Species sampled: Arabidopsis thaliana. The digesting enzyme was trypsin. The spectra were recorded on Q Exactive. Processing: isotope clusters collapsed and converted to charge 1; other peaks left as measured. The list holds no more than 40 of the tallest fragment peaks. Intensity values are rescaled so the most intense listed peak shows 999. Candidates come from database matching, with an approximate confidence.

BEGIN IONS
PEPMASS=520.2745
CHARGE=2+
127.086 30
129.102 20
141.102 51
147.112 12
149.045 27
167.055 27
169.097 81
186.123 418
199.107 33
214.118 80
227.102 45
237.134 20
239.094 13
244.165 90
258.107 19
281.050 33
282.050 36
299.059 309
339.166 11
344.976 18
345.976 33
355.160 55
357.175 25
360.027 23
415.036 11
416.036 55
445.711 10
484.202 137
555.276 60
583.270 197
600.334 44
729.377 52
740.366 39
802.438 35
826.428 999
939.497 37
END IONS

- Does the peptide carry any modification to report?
  No, none to report.

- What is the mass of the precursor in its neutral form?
  Taking the proton mass 1.00728 off the m/z and then multiplying by 2 gives 1038.534 Da.

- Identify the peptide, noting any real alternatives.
  NVPEQEVPK
Estimated probability: 0.99
Not ruled out: n/a

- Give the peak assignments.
  147.112 -> y1, 244.165 -> y2, 600.334 -> y5, 729.377 -> y6, 826.428 -> y7, 214.118 -> b2, 129.102 -> y1-H2O, 186.123 -> a2, 199.107 -> internal PE-CO, 227.102 -> internal PE, 258.107 -> internal EQ, 339.166 -> internal QEV-H2O, 355.160 -> internal PEQ, 357.175 -> internal QEV, 484.202 -> internal PEQE, 583.270 -> internal PEQEV

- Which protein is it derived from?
  Dehydrin ERD14 (ERD14, P42763), residues 7 to 15.

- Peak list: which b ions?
  b2.

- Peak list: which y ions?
  y1, y2, y5, y6 and y7.

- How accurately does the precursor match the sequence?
  Expected m/z 520.2746; deviation -0.1 ppm.